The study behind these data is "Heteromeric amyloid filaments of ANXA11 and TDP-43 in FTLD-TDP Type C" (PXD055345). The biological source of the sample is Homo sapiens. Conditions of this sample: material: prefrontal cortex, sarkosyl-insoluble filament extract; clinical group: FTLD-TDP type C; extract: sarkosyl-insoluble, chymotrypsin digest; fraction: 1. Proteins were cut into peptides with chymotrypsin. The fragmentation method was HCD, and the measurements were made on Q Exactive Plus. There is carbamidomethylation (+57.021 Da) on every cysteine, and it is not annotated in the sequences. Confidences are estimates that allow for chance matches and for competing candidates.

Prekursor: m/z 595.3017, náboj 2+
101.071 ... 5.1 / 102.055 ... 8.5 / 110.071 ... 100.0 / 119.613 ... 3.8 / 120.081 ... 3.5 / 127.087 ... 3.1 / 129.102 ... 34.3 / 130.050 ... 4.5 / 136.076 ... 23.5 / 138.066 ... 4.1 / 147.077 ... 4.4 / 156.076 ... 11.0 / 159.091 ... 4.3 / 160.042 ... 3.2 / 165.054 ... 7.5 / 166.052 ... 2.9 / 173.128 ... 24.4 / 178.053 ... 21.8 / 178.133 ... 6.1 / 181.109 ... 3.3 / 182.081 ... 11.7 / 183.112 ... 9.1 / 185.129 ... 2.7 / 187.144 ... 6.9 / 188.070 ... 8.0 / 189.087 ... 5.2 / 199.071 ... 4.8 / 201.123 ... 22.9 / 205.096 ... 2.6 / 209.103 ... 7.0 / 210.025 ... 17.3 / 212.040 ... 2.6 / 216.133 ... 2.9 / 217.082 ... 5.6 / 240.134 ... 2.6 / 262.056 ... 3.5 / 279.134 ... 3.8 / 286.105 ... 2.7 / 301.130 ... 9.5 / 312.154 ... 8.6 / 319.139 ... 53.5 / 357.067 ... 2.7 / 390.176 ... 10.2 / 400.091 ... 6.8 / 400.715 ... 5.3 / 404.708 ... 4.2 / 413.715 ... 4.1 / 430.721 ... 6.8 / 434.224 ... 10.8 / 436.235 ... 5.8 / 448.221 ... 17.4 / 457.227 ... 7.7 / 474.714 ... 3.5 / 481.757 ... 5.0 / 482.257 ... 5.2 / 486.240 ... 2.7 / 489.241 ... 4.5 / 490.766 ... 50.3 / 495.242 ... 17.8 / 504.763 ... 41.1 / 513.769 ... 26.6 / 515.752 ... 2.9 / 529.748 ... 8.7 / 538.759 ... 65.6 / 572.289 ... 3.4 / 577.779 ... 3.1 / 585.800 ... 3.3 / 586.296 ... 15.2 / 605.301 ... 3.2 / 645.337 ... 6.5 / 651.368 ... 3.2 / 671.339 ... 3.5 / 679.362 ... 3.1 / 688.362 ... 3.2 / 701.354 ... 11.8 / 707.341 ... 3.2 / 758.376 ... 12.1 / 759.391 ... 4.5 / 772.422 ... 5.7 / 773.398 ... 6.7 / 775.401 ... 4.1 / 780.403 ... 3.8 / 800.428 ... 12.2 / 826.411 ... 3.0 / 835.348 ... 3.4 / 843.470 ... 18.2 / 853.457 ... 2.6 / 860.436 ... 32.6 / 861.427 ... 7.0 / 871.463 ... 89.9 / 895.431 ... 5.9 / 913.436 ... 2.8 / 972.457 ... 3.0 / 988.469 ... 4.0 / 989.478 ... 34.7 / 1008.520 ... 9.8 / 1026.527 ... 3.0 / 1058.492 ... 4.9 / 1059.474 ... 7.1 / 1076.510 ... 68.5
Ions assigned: 182.08: y1, 319.14: y2, 390.18: y3, 489.24: y4, 773.40: y6, 860.44: y7, 430.72: y7 2+, 989.48: y8, 495.24: y8 2+, 1076.51: y9, 538.76: y9 2+, 201.12: b2, 701.35: b6, 800.43: b7, 400.72: b7 2+, 871.46: b8, 436.24: b8 2+, 1008.52: b9, 504.76: b9 2+, 301.13: y2-H2O, 972.46: y8-NH3, 486.24: y8-H2O 2+, 1058.49: y9-H2O, 1059.47: y9-NH3, 529.75: y9-H2O 2+, 183.11: b2-H2O, 312.15: b3-H2O, 853.46: b8-H2O, 173.13: a2, 843.47: a8, 586.30: precursor-H2O 2+, 181.11: AH-CO internal, 189.09: SE-CO internal, 199.07: SE-H2O internal, 209.10: AH internal, 217.08: SE internal, 101.07: immonium Q, 102.06: immonium E, 110.07: immonium H, 136.08: immonium Y
Assignment: ISESQRVAHY
Chance of being right: 0.99
PTMs: none
Elemental formula: C51H80N16O17
Mass error: +0.1 ppm
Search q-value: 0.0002
Source protein: Zinc finger matrin-type protein 4 (ZMAT4, Q9H898)
Protein's organism: Homo sapiens
Order taken from the database: Q5-R6